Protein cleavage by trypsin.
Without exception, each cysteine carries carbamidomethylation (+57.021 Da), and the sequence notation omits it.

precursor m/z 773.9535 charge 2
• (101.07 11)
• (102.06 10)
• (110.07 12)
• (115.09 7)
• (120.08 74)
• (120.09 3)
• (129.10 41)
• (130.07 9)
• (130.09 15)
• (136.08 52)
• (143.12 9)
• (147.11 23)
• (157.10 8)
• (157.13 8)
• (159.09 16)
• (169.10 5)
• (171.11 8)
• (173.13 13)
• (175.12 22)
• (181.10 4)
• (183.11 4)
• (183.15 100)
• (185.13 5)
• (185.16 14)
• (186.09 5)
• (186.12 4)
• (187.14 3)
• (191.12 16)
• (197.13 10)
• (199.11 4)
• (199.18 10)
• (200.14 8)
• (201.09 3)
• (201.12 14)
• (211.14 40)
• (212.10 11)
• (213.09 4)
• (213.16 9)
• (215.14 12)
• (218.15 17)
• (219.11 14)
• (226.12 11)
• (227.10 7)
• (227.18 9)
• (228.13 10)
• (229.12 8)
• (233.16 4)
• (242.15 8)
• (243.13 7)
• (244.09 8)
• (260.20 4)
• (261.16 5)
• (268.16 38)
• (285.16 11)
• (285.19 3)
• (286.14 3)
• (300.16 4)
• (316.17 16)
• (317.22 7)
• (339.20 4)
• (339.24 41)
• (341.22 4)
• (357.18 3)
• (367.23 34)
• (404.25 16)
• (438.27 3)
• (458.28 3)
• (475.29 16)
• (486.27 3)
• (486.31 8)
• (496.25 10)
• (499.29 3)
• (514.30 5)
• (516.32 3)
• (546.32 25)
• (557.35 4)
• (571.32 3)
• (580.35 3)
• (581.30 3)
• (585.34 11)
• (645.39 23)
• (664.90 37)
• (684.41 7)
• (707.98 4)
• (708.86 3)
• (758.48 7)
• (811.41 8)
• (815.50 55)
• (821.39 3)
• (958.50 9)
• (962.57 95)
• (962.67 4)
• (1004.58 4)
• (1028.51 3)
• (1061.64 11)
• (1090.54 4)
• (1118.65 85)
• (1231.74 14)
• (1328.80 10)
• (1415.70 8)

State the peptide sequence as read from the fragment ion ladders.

The uncharged mass of the precursor at m/z 773.9535 (2+) is 1545.892 Da.

Reading from the C-terminal end, the y series starts at water plus a proton (19.018):
y1 147.11: +128.09 = K
y2 218.15: +71.04 = A
y3 317.22: +99.07 = V
y4 404.25: +87.03 = S
y5 475.29: +71.04 = A
y6 546.32: +71.03 = A
y7 645.39: +99.07 = V
y8 758.48: +113.09 = L/I
y9 815.50: +57.02 = G
y10 962.57: +147.07 = F
y11 1061.64: +99.07 = V
y12 1118.65: +57.01 = G
y13 1231.74: +113.09 = L/I
y14 1328.80: +97.06 = P
From: last y ion; to: whole peptide (MH+); difference: 218.10 = maybe A + F; order not shown

b ions in order from the N-terminus, measured from a proton (1.007):
b2 219.11: +218.10 = maybe A + F; order not shown
b3 316.17: +97.06 = P
b5 486.27: +170.10 = maybe A + V, or G + L/I; order not shown
b6 585.34: +99.07 = V

The steps fix (218.10 Da)PLGVFGLVAASVAK, where a mass stands for residues that they leave open. Mass does not tell L from I, so L stands for either.

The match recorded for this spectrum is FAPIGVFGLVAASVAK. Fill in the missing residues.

218.10 = FA (calculated 218.106)
Calculated mass 1545.892 Da; observed 1545.892 Da.

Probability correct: 99%
Peak annotations: {"147.11": "y1+", "218.15": "y2+", "317.22": "y3+", "404.25": "y4+", "475.29": "y5+", "546.32": "y6+", "645.39": "y7+", "758.48": "y8+", "815.50": "y9+", "962.57": "y10+", "1061.64": "y11+", "1118.65": "y12+", "1231.74": "y13+", "1328.80": "y14+", "664.90": "y14++", "219.11": "b2+", "316.17": "b3+", "486.27": "b5+", "585.34": "b6+", "129.10": "y1-H2O+", "130.09": "y1-NH3+", "200.14": "y2-H2O+", "201.12": "y2-NH3+", "191.12": "a2+", "458.28": "a5+", "557.35": "a6+", "143.12": "int IG-CO", "157.10": "int GV", "169.10": "int AP", "171.11": "int IG", "183.15": "int PI-CO", "185.16": "int LV-CO", "211.14": "int PI", "213.16": "int LV", "242.15": "int VAA", "268.16": "int PIG", "339.20": "int APIG", "341.22": "int GLVA", "367.23": "int PIGV", "514.30": "int PIGVF", "571.32": "int PIGVFG", "120.08": "imm. F"}